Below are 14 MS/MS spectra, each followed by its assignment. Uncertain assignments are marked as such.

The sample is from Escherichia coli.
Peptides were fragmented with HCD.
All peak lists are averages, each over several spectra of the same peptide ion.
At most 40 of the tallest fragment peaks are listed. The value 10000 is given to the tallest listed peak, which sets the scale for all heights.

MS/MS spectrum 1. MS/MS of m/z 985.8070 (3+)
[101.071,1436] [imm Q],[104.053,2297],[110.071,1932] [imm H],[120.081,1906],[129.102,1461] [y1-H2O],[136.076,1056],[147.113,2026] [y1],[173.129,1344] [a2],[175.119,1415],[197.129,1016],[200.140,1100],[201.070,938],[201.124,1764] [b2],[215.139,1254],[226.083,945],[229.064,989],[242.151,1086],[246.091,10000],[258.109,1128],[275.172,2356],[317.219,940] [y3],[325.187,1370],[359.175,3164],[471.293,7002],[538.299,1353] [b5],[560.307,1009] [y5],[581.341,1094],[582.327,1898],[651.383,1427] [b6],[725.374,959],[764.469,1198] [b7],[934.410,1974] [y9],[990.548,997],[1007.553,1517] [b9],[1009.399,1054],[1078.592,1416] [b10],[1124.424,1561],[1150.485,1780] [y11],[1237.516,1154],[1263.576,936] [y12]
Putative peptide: SLSLHLLNEAQN[Deamidated]ELELSEGSDDNEGIK 90%

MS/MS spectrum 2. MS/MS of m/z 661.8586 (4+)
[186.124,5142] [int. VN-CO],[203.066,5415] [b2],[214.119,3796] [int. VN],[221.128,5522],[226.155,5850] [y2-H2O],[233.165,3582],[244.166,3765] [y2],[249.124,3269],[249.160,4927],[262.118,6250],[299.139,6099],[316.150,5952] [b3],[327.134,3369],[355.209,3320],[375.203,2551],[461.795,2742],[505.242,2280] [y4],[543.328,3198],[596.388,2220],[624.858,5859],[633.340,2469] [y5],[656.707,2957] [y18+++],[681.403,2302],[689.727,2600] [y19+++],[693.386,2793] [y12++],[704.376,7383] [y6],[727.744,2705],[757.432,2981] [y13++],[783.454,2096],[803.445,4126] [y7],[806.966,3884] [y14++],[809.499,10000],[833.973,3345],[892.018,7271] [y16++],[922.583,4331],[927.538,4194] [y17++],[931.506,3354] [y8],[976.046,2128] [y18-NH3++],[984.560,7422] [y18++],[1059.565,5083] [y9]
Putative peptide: SDLFN[Deamidated]VNAGIVKNLVQQVAKTC[Carbamidomethyl]PK 85%; SDLFNVN[Deamidated]AGIVKNLVQQVAKTC[Carbamidomethyl]PK 10%

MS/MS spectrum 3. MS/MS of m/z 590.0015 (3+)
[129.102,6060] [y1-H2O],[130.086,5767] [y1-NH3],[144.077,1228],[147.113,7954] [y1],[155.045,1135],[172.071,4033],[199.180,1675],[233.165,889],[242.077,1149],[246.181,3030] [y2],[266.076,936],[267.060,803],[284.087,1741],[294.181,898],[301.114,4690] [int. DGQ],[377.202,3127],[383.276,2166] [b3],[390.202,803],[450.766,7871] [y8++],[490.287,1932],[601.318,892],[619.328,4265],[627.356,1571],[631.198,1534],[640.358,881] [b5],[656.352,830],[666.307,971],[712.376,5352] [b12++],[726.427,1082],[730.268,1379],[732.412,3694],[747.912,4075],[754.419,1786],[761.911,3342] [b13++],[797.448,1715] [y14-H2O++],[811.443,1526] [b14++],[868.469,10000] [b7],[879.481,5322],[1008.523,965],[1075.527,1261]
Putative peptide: RIIPC[Carbamidomethyl]LDVRDGQVVK 90%

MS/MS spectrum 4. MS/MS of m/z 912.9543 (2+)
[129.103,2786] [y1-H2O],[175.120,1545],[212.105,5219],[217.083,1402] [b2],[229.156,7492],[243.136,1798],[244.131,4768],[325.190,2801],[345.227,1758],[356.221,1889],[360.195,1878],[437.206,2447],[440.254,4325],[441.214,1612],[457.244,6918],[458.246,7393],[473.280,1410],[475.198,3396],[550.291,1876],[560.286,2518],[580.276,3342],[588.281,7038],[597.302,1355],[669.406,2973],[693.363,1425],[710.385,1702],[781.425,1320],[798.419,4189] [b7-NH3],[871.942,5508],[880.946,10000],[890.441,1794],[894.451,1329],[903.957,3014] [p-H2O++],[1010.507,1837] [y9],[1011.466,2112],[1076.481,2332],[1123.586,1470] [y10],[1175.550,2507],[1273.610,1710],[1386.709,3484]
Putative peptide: SELN[Deamidated]EKLATAWEGFTK 60%

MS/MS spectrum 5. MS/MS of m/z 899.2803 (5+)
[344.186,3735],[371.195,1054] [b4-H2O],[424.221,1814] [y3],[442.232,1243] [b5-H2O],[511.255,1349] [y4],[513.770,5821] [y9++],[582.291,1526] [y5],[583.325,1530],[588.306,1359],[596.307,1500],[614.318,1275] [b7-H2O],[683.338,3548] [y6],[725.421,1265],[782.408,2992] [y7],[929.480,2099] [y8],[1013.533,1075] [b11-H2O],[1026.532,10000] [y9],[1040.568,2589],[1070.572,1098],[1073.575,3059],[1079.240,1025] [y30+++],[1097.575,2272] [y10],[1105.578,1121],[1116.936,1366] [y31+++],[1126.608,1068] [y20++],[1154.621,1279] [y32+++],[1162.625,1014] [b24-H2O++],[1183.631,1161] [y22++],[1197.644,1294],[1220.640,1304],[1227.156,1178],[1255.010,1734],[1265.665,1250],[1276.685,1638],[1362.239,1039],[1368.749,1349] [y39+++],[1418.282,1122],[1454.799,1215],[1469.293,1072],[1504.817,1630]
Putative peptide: SISTATAVTAQIIAQVASHIYGGTTINRIDEVLAPFVTASYNK 90%

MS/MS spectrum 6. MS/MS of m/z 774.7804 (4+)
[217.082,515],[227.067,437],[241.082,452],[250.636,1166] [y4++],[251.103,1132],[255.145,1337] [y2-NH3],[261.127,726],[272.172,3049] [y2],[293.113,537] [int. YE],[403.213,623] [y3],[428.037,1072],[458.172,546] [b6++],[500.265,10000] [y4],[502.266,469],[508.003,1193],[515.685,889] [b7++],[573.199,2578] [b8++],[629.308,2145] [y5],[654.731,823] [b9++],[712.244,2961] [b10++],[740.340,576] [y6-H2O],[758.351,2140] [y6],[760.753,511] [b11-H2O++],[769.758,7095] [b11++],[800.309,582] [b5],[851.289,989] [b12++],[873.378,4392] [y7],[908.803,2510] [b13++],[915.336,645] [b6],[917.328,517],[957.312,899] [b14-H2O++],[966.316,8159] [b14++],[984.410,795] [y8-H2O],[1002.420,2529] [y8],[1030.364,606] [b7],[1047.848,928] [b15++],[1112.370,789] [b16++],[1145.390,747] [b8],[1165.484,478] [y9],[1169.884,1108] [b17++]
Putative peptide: RRY[Phospho]EDDDDYDDYDDYEDEEPMPR 99%

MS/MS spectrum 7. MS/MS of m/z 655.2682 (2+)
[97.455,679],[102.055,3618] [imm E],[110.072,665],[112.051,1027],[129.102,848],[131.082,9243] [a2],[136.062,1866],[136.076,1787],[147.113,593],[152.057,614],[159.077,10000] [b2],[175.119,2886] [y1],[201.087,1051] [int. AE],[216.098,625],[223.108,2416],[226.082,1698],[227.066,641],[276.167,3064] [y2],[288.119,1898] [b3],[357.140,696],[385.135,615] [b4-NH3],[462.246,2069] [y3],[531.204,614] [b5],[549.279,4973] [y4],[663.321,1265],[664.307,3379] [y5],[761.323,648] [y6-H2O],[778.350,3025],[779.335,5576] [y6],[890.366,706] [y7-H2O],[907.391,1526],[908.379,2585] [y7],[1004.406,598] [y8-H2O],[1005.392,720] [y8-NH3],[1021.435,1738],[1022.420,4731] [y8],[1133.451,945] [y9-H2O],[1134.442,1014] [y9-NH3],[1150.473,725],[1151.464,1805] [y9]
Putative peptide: SAENEN[Deamidated]N[Deamidated]SWTR 90%; SAEN[Deamidated]ENN[Deamidated]SWTR 10%

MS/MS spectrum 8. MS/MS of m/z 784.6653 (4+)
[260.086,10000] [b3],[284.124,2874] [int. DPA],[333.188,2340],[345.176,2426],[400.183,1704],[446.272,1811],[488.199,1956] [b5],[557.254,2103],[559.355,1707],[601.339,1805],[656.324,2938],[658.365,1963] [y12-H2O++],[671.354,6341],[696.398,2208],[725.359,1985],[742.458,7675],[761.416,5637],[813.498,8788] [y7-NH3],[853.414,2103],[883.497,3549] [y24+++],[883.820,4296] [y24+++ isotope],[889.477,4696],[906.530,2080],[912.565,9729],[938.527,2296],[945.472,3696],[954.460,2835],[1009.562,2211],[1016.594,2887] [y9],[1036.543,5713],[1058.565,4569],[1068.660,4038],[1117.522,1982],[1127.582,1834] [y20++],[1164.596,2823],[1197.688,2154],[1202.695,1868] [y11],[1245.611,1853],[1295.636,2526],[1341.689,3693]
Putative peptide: SGDIDPAIIFHLHDTLGMSVDAIN[Deamidated]KLLTK 60%

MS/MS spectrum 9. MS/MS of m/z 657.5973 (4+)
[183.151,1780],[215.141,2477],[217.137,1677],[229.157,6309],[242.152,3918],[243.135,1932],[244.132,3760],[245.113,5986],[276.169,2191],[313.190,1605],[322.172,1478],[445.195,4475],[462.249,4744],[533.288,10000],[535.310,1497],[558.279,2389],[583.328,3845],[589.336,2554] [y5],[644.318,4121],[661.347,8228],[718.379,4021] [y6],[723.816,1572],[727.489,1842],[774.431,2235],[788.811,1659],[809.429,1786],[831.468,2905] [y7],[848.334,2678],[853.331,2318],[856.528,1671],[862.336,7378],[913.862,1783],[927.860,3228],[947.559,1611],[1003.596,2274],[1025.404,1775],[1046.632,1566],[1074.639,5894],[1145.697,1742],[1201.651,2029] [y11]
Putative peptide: SEGWNIAVLGATGAVGEALLETLAER 60%

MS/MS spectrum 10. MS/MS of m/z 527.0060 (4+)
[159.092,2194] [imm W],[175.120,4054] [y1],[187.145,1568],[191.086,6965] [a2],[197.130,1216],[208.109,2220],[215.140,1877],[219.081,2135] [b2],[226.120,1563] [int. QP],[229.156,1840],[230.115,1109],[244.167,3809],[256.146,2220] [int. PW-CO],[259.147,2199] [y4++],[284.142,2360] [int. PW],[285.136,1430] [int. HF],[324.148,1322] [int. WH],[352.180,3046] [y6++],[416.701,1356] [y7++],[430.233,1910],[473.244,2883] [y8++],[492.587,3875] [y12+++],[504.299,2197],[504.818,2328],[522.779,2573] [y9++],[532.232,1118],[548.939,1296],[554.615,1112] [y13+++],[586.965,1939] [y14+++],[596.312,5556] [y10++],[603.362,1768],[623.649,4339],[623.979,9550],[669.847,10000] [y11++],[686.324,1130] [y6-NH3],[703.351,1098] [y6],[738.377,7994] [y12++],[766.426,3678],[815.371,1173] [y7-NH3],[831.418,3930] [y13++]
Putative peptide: SMQPWHFFVIEGEGRER 99%

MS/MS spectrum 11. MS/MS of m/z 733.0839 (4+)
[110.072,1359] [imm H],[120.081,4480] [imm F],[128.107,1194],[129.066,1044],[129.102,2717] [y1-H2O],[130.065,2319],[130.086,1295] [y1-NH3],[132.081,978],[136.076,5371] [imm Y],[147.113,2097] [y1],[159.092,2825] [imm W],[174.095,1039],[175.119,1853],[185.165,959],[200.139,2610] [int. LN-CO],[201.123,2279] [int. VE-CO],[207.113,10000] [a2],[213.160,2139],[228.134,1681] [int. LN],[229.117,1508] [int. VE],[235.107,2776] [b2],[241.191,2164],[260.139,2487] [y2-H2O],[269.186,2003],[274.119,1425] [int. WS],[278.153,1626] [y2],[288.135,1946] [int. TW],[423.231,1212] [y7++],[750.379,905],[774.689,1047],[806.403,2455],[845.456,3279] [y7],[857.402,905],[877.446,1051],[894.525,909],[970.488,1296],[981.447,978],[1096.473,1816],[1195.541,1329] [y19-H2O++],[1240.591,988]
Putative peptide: SFTWSPYLNHEWDEEYPNKVEMK 60%

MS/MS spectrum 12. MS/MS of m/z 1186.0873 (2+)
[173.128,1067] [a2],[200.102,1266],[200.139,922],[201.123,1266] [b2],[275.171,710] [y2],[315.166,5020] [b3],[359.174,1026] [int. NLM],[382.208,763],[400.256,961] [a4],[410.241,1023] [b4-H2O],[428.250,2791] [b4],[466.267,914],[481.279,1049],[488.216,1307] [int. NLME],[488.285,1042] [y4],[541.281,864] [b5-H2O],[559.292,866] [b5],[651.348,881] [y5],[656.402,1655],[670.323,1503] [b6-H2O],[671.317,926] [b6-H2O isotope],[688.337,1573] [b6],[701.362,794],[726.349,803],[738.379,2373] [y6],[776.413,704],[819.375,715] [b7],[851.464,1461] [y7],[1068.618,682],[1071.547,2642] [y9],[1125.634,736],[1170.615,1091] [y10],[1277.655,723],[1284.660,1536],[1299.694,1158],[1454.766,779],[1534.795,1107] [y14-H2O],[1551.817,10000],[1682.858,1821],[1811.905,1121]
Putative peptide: SINLMEMPGLN[Deamidated]VGYLSYNVQK 95%; SIN[Deamidated]LMEMPGLNVGYLSYNVQK 5%

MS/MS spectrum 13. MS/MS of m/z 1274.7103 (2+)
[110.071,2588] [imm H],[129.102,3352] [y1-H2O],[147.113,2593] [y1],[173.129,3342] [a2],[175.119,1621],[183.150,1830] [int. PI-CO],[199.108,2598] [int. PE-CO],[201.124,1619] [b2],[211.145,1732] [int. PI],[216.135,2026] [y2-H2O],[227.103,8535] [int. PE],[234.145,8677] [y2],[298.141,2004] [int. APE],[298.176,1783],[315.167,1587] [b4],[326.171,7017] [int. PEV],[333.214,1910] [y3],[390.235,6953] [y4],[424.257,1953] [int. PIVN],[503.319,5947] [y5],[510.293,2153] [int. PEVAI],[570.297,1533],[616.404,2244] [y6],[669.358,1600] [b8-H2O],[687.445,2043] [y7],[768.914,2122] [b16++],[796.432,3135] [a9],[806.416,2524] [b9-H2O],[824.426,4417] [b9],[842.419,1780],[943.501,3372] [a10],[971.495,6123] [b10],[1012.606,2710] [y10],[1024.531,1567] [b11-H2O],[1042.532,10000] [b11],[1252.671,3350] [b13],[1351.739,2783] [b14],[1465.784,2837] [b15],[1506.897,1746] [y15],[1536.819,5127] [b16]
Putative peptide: SIGGLGTTHFAPIVNAPEVAILGVSK 99%

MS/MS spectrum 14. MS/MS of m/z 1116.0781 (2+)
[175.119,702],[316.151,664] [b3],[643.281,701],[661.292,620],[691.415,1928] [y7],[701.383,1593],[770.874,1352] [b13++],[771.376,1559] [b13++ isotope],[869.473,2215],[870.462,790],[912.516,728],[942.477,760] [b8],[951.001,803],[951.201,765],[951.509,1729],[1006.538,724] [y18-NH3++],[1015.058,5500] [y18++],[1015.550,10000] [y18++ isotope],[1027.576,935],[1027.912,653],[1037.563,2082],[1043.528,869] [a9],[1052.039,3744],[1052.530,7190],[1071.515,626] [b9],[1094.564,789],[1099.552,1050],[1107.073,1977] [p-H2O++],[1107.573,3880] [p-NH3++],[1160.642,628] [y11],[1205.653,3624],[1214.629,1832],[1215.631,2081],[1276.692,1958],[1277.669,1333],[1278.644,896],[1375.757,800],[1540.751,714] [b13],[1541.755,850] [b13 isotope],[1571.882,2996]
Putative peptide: SDLMPIREERPTDVVFAGAK 90%